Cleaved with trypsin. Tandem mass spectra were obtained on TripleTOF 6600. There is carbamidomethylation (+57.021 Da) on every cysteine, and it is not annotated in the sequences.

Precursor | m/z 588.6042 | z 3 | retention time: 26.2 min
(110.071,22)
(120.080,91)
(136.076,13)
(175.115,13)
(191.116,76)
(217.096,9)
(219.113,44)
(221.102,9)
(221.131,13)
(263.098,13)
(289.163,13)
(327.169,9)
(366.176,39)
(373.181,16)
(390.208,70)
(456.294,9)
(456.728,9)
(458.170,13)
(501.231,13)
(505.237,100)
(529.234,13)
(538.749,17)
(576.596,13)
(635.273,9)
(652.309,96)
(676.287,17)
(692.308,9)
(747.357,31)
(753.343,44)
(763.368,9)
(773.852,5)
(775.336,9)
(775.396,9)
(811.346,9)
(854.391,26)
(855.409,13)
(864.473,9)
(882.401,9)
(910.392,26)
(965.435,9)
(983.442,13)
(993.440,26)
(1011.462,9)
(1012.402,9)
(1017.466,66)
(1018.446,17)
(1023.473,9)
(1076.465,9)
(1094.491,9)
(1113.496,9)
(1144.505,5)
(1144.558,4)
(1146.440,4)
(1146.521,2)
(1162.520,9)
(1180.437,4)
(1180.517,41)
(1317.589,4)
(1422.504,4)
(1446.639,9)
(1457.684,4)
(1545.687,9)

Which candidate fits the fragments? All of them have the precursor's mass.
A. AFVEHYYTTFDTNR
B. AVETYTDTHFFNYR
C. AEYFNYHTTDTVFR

Answer: A
Matching the b and y ions to the spectrum gives 15 for A, 1 for B and 0 for C.

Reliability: almost certain
Fragment ions:
505.237 y4
652.309 y5
120.080 imm(F)
191.116 a2
390.208 y3
1017.466 y8
219.113 b2
753.343 y6
1180.517 y9
366.176 internal VEH
747.357 b6
854.391 y7
910.392 b7
993.440 b8-H2O
110.071 imm(H)
373.181 y3-NH3
136.076 imm(Y)
289.163 y2
529.234 internal YYTT
882.401 parent 2+
1545.687 y12
635.273 y5-NH3
1011.462 b8
1094.491 b9-H2O
1162.520 y9-H2O
1446.639 y11
1317.589 y10